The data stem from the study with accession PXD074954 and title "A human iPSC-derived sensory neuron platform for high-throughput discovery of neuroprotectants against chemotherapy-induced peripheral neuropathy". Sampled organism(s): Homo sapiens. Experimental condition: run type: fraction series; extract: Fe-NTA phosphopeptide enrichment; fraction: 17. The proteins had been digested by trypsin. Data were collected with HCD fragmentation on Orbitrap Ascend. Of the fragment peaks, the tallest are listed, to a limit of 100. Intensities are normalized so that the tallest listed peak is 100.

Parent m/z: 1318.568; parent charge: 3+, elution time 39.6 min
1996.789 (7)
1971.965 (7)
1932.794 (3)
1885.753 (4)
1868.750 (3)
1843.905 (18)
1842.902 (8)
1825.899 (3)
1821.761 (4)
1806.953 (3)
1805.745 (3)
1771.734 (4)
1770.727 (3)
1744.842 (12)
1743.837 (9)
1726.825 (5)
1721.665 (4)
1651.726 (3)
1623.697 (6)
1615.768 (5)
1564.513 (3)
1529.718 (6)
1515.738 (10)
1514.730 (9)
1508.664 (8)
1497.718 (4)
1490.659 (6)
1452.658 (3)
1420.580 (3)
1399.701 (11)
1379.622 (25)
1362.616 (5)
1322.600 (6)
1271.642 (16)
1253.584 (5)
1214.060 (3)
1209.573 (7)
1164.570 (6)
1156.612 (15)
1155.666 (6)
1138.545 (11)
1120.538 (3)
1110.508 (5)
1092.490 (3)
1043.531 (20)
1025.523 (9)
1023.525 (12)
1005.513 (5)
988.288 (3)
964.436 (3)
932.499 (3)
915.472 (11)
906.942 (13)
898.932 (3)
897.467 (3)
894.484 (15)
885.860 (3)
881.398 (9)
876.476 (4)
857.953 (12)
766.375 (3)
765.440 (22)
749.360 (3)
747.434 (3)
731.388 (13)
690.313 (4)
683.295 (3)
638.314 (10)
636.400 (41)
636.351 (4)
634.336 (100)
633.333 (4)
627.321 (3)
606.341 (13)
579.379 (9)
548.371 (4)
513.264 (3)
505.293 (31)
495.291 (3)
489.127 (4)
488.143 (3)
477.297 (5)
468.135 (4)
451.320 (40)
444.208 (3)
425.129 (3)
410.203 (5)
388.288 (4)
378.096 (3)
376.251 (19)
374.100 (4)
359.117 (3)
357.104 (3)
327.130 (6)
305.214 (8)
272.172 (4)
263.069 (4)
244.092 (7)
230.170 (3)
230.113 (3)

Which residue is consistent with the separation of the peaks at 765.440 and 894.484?
The spacing comes out at 129.044. That corresponds to glutamate (E), residue mass 129.043.

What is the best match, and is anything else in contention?
* [TMTpro]-AEEPPSQLDQDTQVQDM[Oxidation]DEGS[Phospho]DDEEEGQK[TMTpro]: 0.99

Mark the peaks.
634.336 (b(3)), 636.400 (y(3)), 451.320 (y(1)), 505.293 (b(2)), 1379.622 (y(10)-98), 765.440 (y(4)), 1043.531 (b(7)), 376.251 (b(1)), 1271.642 (b(9)), 894.484 (y(5)), 1156.612 (b(8)), 606.341 (a(3)), 731.388 (b(4)), 1744.842 (b(13) iso1), 1023.525 (y(6)), 1138.545 (y(7)), 1399.701 (b(10)), 915.472 (b(6)), 638.314 (internal PPSQLD), 1515.738 (b(11) iso1), 1025.523 (b(7)-18), 579.379 (y(2)), 1514.730 (b(11)), 1743.837 (b(13)), 1842.902 (b(14)), 305.214 (tag ion), 1508.664 (y(11)-98), 244.092 (internal DQ), 1623.697 (y(12)-98), 1322.600 (y(9)-98), 1005.513 (y(6)-18), 410.203 (internal PPSQ), 1253.584 (y(8)), 1615.768 (b(12)), 477.297 (a(2)), 876.476 (y(5)-18), 1771.734 (y(13)-98 iso1), 690.313 (y(10)-98(2+)), 1721.665 (y(12)), 1885.753 (y(14)-98), 263.069 (internal DM[Oxidation]), 1420.580 (y(9)), 747.434 (y(4)-18), 897.467 (b(6)-18), 378.096 (internal DM[Oxidation]D), 1770.727 (y(13)-98), 885.860 (y(13)-98(2+)), 1120.538 (y(7)-18), 444.208 (internal SQLD), 230.113 (internal TQ), 359.117 (internal DQD)

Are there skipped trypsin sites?
Missed sites: 0.

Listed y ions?
y1, y2, y3, y4, y5, y6, y7, y8, y9 and y12.

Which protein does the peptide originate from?
Splicing factor 3A subunit 1 (SF3A1, Q15459), residues 339 to 367.